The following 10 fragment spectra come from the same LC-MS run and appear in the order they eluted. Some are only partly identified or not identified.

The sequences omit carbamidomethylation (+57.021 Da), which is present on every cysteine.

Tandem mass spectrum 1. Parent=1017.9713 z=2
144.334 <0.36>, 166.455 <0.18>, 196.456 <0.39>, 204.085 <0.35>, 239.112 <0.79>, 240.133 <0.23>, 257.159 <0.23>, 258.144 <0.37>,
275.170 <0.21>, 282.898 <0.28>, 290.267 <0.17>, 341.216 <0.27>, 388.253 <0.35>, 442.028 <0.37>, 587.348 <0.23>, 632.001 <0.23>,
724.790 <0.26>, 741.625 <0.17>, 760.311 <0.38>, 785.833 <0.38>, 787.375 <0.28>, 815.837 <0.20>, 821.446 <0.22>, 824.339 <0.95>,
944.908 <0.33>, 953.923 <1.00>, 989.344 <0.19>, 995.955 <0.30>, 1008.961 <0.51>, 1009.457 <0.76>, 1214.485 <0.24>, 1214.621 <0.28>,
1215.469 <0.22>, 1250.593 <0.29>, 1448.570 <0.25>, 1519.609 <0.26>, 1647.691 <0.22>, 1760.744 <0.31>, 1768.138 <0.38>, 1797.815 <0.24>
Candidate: THTAEECRNDYAAQLQK (90%)
Modified residues: only the fixed ones
Bond coverage: 7 of 16
Source protein: Thyroid hormone receptor interactor 10 (TRIP10, A0A671TZK2)
Neutral mass: 2033.928 Da
Identified fragments: b(2) 239.11, y(2)-H2O 257.16, y(2)-NH3 258.14, y(2) 275.17, y(3) 388.25, y(5) 587.35, b(12)++ 724.79, b(13)++ 760.31, b(14)-NH3++ 815.84, y(7) 821.45, b(14)++ 824.34, b(16)++ 944.91, p-H2O++ 1008.96, p-NH3++ 1009.46, b(10) 1214.49, b(12) 1448.57, b(13) 1519.61, b(14) 1647.69, b(15) 1760.74

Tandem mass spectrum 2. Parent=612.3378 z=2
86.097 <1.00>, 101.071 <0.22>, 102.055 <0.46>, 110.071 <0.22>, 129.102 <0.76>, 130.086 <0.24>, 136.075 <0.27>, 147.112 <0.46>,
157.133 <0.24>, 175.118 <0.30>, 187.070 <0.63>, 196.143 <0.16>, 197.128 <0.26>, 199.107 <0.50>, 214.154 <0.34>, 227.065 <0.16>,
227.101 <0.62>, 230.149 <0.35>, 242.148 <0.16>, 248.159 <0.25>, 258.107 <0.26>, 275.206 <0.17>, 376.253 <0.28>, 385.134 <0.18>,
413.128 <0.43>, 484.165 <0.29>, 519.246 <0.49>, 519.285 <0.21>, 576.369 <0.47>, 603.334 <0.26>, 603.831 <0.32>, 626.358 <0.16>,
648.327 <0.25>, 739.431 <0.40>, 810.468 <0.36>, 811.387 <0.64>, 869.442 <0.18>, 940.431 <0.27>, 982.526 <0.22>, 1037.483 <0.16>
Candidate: QLLDQHLQTK (99%)
Modified residues: none
Bond coverage: 5 of 9
Source protein: Myosin tail domain-containing protein (LOC115593208, A0A671VLB5)
Neutral mass: 1222.661 Da
Identified fragments: Imm-L/I 86.10, a(1) 101.07, Imm-H 110.07, y(1)-H2O 129.10, y(1)-NH3 130.09, y(1) 147.11, a(2) 214.15, y(2)-H2O 230.15, b(2) 242.15, y(2) 248.16, p-H2O++ 603.33, p-H2O++ M+1 603.83, y(5) 626.36, y(7) 869.44, y(8) 982.53
Likely co-fragmented peptide: LAPEYETAATR, charge 2, m/z 611.31; its peaks: y(1) 175.12, y(5) 519.29, y(6) 648.33, y(7) 811.39, y(8) 940.43, y(9) 1037.48

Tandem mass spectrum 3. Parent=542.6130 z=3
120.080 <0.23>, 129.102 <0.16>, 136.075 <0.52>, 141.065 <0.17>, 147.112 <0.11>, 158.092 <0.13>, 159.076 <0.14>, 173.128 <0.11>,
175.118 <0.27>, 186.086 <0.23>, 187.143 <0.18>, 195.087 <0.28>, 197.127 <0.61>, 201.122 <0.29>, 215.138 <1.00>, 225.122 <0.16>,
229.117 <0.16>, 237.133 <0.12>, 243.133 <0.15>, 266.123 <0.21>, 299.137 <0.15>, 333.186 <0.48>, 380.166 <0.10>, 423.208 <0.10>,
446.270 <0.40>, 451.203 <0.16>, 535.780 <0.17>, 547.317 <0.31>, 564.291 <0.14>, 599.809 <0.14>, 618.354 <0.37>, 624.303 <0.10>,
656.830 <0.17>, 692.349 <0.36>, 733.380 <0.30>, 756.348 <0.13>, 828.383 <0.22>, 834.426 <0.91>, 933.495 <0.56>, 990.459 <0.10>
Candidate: LEQQYWLYQLNK (45%); anything else (55%)
Neutral mass: 1624.817 Da
Identified fragments: y(1)-H2O 129.10, Imm-Y 136.08, y(1) 147.11, a(2) 215.14, b(2)-H2O 225.12, b(2) 243.13, y(5)++ 333.19, y(8)++ 564.29, y(10)++ 692.35

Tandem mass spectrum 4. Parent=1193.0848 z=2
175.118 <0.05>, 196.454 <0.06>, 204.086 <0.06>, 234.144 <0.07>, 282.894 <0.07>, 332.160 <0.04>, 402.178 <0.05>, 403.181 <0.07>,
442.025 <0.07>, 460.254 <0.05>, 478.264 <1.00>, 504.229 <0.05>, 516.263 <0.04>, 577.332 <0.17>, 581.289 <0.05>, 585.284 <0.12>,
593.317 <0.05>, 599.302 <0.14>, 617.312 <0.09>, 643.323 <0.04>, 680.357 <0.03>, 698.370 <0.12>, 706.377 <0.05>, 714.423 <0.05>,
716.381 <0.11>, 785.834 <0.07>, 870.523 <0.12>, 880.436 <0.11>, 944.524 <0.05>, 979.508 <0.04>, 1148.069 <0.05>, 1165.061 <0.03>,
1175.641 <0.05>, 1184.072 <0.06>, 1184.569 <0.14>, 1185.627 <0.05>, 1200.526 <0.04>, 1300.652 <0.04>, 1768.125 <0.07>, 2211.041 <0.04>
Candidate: IQCLQQQADDAEDRAQVLQR (90%)
Modified residues: only the fixed ones
Bond coverage: 7 of 19
Source protein: Tropomyosin 4a (TPM4, A0A671VHR7)
Neutral mass: 2384.155 Da
Identified fragments: y(1) 175.12, b(3) 402.18, y(10)++ 593.32, b(5) 643.32, y(6) 714.42, y(7) 870.52, p-H2O++ 1184.07, p-NH3++ 1184.57, y(10) 1185.63, b(10) 1200.53, y(11) 1300.65, b(19) 2211.04

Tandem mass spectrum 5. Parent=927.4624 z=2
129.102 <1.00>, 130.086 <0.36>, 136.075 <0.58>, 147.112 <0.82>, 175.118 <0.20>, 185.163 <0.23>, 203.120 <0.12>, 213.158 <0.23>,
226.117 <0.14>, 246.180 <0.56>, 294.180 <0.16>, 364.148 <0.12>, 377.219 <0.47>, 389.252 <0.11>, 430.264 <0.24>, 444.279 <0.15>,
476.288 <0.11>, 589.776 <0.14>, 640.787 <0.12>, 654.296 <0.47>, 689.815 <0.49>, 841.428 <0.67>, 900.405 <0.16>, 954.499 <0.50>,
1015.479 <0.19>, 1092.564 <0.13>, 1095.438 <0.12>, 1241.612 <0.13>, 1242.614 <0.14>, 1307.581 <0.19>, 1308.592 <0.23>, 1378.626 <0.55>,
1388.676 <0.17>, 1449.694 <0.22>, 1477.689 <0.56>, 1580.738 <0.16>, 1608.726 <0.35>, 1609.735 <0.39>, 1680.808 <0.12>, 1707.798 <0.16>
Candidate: GDPPVFSAEPGPICPSVK (90%)
Modified residues: only the fixed ones
Bond coverage: 7 of 17
Source protein: NACHT domain-containing protein (A0A671Y4N1)
Neutral mass: 1852.910 Da
Identified fragments: y(1)-H2O 129.10, y(1)-NH3 130.09, y(1) 147.11, y(2) 246.18, int(PPV) 294.18, y(4) 430.26, y(16)++ 841.43, b(9) 900.41, y(9) 954.50, y(12) 1241.61, y(12) M+1 1242.61, y(13) 1388.68, a(16) 1580.74, b(16) 1608.73, b(16) M+1 1609.74, b(17) 1707.80
Likely co-fragmented peptide: VLEEMREQYEAVMVK, charge 2, m/z 927.46; its peaks: b(2) 213.16, y(3) 377.22, y(4) 476.29, b(8) 1015.48, b(10) 1307.58, b(11) 1378.63, b(12) 1477.69

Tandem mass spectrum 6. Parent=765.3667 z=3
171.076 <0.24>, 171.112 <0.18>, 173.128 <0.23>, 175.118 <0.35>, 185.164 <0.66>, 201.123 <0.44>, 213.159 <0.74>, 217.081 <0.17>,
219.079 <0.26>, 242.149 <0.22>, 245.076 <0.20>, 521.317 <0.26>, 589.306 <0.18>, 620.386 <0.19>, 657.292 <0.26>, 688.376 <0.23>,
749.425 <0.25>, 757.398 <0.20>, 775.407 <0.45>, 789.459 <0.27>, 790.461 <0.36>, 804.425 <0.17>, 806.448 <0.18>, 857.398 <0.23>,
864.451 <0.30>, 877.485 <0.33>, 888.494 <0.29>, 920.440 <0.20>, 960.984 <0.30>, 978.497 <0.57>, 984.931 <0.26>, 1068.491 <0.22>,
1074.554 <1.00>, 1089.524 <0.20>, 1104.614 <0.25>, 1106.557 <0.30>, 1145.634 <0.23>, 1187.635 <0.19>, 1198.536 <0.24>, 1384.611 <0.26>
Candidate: VLLPGSDEVWYDVHSAESYK (90%)
Modified residues: none
Bond coverage: 5 of 19
Source protein: Glucosidase alpha, neutral C (GANC, A0A671XBX8)
Neutral mass: 2293.078 Da
Identified fragments: a(2) 185.16, b(2) 213.16, y(8) 920.44, y(17)++ 984.93, y(10) 1198.54, y(11) 1384.61

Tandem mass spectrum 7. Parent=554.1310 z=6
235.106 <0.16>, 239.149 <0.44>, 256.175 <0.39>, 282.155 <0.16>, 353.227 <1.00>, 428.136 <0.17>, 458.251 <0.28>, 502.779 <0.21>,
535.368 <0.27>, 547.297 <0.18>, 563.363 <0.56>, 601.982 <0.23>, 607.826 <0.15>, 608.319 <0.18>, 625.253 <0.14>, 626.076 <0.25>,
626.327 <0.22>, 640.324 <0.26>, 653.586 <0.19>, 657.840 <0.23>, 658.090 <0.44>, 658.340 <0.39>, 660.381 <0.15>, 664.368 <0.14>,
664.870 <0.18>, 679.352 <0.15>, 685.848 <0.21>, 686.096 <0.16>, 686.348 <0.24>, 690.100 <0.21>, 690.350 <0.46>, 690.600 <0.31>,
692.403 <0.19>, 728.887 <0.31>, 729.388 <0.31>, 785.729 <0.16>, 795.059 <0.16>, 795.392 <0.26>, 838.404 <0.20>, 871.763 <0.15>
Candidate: VRPPLEQSRPLQDSADRLQEMREIASAVK (90%)
Modified residues: none
Bond coverage: 7 of 28
Source protein: Periplakin (PPL, A0A671V0I1)
Neutral mass: 3318.742 Da
Identified fragments: b(2)-NH3 239.15, b(2) 256.18, b(3) 353.23, y(9)++ 502.78, a(5) 535.37, b(5) 563.36, y(16)+++ 601.98, y(17)+++ 640.32, y(12)-NH3++ 679.35, b(6) 692.40

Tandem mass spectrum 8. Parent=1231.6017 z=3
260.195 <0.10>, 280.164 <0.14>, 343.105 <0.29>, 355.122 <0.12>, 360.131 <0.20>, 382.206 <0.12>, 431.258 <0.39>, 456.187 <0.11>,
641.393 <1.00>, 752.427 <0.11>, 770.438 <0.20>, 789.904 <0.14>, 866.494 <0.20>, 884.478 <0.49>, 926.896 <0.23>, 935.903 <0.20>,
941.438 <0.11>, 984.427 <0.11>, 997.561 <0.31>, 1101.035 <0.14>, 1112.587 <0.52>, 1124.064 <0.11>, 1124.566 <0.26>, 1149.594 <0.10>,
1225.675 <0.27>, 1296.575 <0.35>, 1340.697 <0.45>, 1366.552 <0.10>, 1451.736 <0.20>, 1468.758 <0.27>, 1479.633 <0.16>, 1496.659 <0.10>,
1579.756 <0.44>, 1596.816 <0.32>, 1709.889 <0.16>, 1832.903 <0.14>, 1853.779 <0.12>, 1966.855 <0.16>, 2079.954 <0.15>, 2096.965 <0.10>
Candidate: QACLEEGVEEHTITASDLIQQDIDINEPIGNLK (90%)
Modified residues: only the fixed ones
Bond coverage: 15 of 32
Source protein: GA-binding protein alpha chain (GABPA, A0A671W0L3)
Neutral mass: 3691.783 Da
Identified fragments: y(2) 260.20, b(3)-NH3 343.11, b(3) 360.13, int(PIGN) 382.21, y(4) 431.26, b(4)-NH3 456.19, y(6) 641.39, y(7)-H2O 752.43, y(7) 770.44, y(14)-H2O++ 789.90, y(8) 884.48, b(17)-H2O++ 926.90, b(17)++ 935.90, y(9) 997.56, y(10) 1112.59, y(11) 1225.68, y(12) 1340.70, b(12)-NH3 1366.55, y(13)-NH3 1451.74, y(13) 1468.76, b(13)-NH3 1479.63, b(13) 1496.66, y(14) 1596.82, y(15) 1709.89, b(17)-NH3 1853.78, b(18)-NH3 1966.86, b(19)-NH3 2079.95, b(19) 2096.97

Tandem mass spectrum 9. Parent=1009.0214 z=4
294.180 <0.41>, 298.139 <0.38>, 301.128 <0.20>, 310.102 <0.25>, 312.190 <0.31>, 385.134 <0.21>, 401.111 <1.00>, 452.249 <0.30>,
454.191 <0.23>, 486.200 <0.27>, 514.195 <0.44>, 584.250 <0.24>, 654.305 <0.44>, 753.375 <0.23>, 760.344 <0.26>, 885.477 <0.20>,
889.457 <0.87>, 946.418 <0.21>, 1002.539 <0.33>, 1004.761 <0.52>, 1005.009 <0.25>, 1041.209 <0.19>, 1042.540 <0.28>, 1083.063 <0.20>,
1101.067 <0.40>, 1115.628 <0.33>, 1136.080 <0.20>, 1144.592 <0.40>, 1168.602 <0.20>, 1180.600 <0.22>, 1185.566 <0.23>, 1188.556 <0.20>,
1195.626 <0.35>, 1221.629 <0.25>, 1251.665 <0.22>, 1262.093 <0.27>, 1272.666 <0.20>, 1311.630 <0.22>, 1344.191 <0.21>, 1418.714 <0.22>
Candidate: QCELAPTLLTAMEGKPQPQQDSLMHLLIPTLYHMK (60%); anything else (40%)
Neutral mass: 4032.056 Da
Identified fragments: int(PTL-H2O) 294.18, int(YH) 301.13, int(PTL) 312.19, b(3)-NH3 401.11, b(4)-NH3 514.20, b(5)-H2O 584.25, y(7) 889.46, y(8) 1002.54, p-NH3++++ 1004.76, p-NH3++++ M+1 1005.01, y(18)++ 1083.06, y(9) 1115.63, y(30)+++ 1144.59, b(11)-H2O 1180.60, y(20)++ 1195.63, b(12)-H2O 1311.63, y(23)-NH3++ 1344.19

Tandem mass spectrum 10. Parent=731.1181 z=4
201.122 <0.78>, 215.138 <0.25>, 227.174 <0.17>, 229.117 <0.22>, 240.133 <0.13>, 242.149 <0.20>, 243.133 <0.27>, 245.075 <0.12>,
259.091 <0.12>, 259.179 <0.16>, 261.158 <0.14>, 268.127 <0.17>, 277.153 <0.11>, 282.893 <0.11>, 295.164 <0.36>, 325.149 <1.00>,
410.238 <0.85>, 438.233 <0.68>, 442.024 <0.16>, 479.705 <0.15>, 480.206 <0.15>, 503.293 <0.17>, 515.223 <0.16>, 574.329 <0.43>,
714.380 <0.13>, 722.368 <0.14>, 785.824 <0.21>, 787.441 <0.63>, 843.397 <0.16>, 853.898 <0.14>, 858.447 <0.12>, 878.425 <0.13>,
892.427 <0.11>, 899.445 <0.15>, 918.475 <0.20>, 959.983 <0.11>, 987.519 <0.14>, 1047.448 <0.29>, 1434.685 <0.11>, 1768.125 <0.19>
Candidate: CSRDELGASAILTISLDNSMGGVATQVR (60%); anything else (40%)
Neutral mass: 2920.443 Da
Identified fragments: int(LGA) 242.15, b(9)-H2O++ 479.71, b(9)-H2O++ M+1 480.21, y(4) 503.29, b(10)-H2O++ 515.22, y(5) 574.33, y(8) 787.44, y(9) 918.48, b(10) 1047.45, y(14) 1434.69

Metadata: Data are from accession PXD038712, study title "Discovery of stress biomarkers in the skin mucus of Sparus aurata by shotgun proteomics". The sample analysed here came from Sparus aurata. Sample conditions: material: skin mucus; treatment: hypoxia. Peptides were generated by digestion with trypsin. The experiment used Q Exactive as its mass spectrometer.